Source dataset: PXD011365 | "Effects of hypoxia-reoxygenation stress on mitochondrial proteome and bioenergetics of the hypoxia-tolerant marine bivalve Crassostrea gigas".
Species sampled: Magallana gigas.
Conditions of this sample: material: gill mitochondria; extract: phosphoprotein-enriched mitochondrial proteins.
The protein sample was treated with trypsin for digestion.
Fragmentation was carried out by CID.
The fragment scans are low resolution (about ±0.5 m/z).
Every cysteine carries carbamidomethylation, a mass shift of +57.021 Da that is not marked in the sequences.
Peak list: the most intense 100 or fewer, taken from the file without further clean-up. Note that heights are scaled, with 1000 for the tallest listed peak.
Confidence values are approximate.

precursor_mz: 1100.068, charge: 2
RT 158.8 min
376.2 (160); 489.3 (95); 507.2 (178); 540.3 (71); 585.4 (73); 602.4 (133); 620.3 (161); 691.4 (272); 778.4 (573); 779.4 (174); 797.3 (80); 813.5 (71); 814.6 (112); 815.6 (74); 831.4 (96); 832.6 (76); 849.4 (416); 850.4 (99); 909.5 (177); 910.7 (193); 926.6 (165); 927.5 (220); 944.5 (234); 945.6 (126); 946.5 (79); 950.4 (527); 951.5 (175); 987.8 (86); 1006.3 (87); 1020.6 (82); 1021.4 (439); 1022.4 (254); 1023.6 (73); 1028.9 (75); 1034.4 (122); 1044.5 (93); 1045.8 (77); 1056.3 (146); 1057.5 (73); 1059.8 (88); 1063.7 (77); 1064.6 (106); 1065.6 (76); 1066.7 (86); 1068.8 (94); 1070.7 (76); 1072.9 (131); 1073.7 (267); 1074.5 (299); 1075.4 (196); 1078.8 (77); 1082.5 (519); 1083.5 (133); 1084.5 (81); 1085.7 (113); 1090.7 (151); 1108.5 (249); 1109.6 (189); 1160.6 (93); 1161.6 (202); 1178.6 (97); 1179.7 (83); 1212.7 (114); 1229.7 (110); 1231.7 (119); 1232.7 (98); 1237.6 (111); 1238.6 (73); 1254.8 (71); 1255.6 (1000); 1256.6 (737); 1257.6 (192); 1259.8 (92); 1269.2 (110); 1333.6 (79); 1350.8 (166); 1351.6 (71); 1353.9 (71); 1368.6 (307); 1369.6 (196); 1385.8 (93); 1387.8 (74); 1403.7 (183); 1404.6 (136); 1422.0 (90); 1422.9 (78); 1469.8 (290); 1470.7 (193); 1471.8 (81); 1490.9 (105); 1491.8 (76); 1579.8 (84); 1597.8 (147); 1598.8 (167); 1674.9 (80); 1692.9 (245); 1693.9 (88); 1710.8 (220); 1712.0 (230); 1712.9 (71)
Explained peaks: y5 = 507.2, y6 +L = 620.3, y7 +A = 691.4, y8 +S = 778.4, y9 +A = 849.4, y10 +T = 950.4, y11 +A = 1021.4, y12 +S = 1108.5, y13 +F = 1255.6, y14 +L = 1368.6, y15 +T = 1469.8, y16 +Q = 1597.8, y17 +L = 1710.8, b3 +NNF = 376.2, b4 +I = 489.3, b5 +L = 602.4, b7 +QT = 831.4, b8 +L = 944.5, b10 +FS = 1178.6, b12 +AT = 1350.8, b15 +ASA = 1579.8, b16 +L = 1692.9, y13-H2O = 1237.6, b5-NH3 = 585.4, b7-H2O = 813.5, b8-H2O = 926.6, b8-NH3 = 927.5, b9-NH3 = 1074.5, b10-H2O = 1160.6, b10-NH3 = 1161.6, b11-H2O = 1231.7, b12-NH3 = 1333.6, b13-H2O = 1403.7, b16-H2O = 1674.9, a9 = 1063.7, y8 M+1 = 779.4, y9 M+1 = 850.4, b8 M+1 = 945.6, y10 M+1 = 951.5, y11 M+1 = 1022.4, b9-NH3 M+1 = 1075.4, y12 M+1 = 1109.6, b10 M+1 = 1179.7, b11-H2O M+1 = 1232.7, y13 M+1 = 1256.6, y14 M+1 = 1369.6, b13-H2O M+1 = 1404.6, y15 M+1 = 1470.7, y16 M+1 = 1598.8, y17 M+1 = 1712.0
Peptide call: NNFILQTLFSATASALSDGTK (99%)
Mods: none
Formula: C97H155N25O33
Monoisotopic mass: 2198.1219 Da
Backbone bonds with an ion: 14 of 20
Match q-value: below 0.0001
Protein match: Receptor ligand binding region domain-containing protein (A0A8W8KEE2)
Position in protein: 139-159
Protein's organism: Magallana gigas
Precursor neutral mass: 2198.121 Da